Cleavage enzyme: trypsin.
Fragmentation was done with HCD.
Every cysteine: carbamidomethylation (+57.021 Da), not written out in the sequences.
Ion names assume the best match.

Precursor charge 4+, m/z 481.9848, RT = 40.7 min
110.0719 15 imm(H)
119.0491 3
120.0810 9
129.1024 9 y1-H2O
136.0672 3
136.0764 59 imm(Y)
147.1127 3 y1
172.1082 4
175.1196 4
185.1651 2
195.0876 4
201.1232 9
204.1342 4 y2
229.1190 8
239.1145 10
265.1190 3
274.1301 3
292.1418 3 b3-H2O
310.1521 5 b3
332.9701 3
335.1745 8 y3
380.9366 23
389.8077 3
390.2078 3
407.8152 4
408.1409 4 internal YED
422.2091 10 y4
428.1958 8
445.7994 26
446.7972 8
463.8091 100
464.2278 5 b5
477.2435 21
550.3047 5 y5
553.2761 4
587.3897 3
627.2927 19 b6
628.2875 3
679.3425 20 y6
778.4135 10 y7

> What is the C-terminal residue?
K, that is, lysine.

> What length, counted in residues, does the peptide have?
It contains 17 residues.

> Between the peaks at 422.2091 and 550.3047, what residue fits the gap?
Subtraction gives 128.0956, which matches the residue mass of lysine (K) (128.0950).

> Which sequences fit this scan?
ATHPGYYEDLVEKSMGK
Confidence in the match: confident, 99%

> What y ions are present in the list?
y1, y2, y3, y4, y5, y6 and y7.